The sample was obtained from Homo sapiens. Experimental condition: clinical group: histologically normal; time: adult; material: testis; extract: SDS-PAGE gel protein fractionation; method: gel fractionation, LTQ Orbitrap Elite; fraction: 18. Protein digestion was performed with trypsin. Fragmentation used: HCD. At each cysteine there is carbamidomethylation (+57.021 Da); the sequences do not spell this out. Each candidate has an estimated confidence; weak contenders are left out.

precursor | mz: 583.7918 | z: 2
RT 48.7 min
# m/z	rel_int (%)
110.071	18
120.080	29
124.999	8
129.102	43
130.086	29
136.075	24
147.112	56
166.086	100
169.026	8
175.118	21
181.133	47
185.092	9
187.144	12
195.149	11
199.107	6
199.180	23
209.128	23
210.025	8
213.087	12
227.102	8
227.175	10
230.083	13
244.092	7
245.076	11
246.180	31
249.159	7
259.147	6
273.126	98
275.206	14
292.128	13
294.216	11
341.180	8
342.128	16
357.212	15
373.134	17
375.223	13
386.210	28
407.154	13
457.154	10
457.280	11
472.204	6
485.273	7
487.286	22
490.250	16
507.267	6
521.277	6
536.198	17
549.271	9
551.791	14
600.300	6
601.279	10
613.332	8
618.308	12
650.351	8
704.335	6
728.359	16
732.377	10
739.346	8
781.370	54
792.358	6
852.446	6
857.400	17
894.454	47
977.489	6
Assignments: 147.112 = y1, 246.180 = y2, 375.223 = y3, 490.250 = y4, 618.308 = y5, 781.370 = y6, 894.454 = y7, 273.126 = b2, 386.210 = b3, 549.271 = b4, 792.358 = b6, 129.102 = y1-H2O, 130.086 = y1-NH3, 357.212 = y3-H2O, 600.300 = y5-H2O, 601.279 = y5-NH3, 521.277 = a4, 373.134 = internal QDE, 407.154 = internal YQD, 472.204 = internal QDEV, 536.198 = internal YQDE, 136.075 = imm. Y
First choice: [Acetyl]-VMIYQDEVK (0.99)
Calculated mass: 1165.5689 Da | Precursor mass error: +0.1 ppm | Bond coverage: 7 of 8 | Protein: Caveolae-associated protein 1 (CAVIN1, Q6NZI2) | Location: 153-161 | Neutral mass: 1165.569 Da | Residues whose order the peaks leave open: V1-M2